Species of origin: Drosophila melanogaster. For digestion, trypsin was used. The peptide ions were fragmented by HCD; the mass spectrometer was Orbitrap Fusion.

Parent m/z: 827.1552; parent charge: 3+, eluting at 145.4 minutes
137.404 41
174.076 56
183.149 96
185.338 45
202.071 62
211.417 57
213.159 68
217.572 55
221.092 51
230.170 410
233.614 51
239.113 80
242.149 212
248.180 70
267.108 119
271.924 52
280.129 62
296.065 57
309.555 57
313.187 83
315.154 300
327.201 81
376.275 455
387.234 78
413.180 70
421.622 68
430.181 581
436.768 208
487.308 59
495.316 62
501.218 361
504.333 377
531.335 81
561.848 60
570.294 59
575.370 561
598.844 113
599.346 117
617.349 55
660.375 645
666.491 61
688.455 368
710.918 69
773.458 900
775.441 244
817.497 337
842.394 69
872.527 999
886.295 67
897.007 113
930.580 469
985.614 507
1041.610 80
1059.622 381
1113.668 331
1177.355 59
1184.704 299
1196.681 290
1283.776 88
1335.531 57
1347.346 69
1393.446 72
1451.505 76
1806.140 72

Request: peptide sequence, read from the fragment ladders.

Neutral mass 2478.444 Da (precursor m/z 827.1552, 3+).

y series | from C-terminus | start H2O + H+ (19.018):
y1 376.275: +357.257 = K(+229.16)
y2 504.333: +128.058 = Q
y3 575.370: +71.037 = A
y4 688.455: +113.085 = L/I
y5 817.497: +129.042 = E
y6 930.580: +113.083 = L/I
y7 1059.622: +129.042 = E
y8 1196.681: +137.059 = H
Subtract the last y ion from the whole peptide (MH+): 1282.77 = residues not identified by this step

b ladder as read from the N-terminus, with a proton (1.007) as the base:
b? 531.335: +530.328 = residues not identified by this step
b? 660.375: +129.040 = E
b? 773.458: +113.083 = L/I
b? 872.527: +99.069 = V
b? 985.614: +113.087 = L/I
b? 1113.668: +128.054 = Q
b? 1184.704: +71.036 = A
b? 1283.776: +99.072 = V

So far the sequence reads {530.328}ELVLQAVHELELAQK[+229.1629], with masses in place of the unread parts. Each L may be isoleucine.

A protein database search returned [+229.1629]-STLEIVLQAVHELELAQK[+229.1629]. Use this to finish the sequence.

The gap of 530.328 is [+229.1629]-STL, calculated 530.327.
The peptide's calculated mass is 2478.446 Da.

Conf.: confident
Matched peaks:
376.275 y_1
504.333 y_2
575.370 y_3
688.455 y_4
817.497 y_5
930.580 y_6
1059.622 y_7
1196.681 y_8
598.844 y_8^2
531.335 b_3
660.375 b_4
773.458 b_5
872.527 b_6
985.614 b_7
1113.668 b_8
1184.704 b_9
1283.776 b_10
710.918 b_11^2
775.441 b_12^2
487.308 y_2-NH3
1041.610 y_7-H2O
213.159 internal IV
239.113 internal HE-CO
242.149 internal LQ
267.108 internal HE
313.187 internal LQA
230.170 cleaved tag
599.346 y_8^2 iso1